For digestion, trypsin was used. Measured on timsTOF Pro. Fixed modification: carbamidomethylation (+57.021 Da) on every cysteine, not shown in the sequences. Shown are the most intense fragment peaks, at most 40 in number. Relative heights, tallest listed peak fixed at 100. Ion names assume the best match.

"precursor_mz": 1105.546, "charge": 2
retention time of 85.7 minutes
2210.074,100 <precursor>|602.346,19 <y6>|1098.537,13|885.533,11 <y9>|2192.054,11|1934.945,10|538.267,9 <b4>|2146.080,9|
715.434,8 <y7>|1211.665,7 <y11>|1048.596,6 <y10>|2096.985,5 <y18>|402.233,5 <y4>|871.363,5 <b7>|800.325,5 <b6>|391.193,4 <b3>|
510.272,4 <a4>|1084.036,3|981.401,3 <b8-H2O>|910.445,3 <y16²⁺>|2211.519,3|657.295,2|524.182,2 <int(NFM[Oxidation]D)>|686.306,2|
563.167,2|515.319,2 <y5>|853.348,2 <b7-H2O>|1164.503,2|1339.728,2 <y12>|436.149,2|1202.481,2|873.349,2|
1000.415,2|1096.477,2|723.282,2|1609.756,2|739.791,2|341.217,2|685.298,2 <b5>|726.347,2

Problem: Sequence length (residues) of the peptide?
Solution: Number of residues: 19.

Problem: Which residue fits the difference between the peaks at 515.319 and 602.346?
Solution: Observed difference: 87.027. Matching residue: serine (S). Residue mass: 87.032.

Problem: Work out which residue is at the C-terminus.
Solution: K, lysine.

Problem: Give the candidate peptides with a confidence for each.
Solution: LYNFM[Oxidation]DAQYYGLISLGTPK (0.99)